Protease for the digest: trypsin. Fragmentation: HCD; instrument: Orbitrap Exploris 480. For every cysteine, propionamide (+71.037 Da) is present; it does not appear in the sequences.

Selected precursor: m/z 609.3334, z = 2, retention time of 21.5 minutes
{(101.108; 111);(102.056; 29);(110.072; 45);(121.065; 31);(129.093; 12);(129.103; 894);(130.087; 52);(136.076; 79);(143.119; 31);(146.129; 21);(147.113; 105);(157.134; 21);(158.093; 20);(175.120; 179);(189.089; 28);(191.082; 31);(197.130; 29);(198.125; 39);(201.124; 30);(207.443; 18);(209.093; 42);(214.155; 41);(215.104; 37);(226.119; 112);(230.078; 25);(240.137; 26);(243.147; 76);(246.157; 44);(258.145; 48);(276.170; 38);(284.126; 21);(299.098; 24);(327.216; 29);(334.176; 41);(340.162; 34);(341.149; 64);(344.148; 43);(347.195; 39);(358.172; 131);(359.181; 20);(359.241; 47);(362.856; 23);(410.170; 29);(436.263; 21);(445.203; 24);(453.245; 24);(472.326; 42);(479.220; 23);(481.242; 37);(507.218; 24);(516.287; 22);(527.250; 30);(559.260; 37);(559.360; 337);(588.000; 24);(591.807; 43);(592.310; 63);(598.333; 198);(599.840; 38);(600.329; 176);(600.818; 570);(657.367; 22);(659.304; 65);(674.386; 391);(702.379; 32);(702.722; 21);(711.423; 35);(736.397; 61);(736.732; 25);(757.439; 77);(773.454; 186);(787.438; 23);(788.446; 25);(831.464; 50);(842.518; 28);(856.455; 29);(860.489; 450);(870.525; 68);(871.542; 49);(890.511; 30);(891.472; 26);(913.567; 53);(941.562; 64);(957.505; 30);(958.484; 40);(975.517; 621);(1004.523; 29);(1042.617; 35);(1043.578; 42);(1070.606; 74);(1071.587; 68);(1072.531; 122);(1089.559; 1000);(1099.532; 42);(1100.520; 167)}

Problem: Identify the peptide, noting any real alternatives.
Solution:
- KNDSVDSLLAR, probability 0.99

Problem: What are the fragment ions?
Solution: 101.108 a(1); 158.093 y(1)-NH3; 175.120 y(1); 201.124 internal-SL; 215.104 internal-VD; 226.119 b(2)-NH3; 230.078 internal-ND; 243.147 b(2); 246.157 y(2); 340.162 b(3)-H2O; 341.149 b(3)-NH3; 358.172 b(3); 359.241 y(3); 445.203 b(4); 472.326 y(4); 527.250 b(5)-NH3; 559.360 y(5); 600.329 p-H2O++; 600.818 p-NH3++; 659.304 b(6); 674.386 y(6); 773.454 y(7); 860.489 y(8); 957.505 y(9)-H2O; 958.484 y(9)-NH3; 975.517 y(9); 1072.531 y(10)-NH3; 1089.559 y(10)

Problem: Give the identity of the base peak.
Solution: It is y(10) at m/z 1089.559: the last 10 residues (NDSVDSLLAR), charge 1+.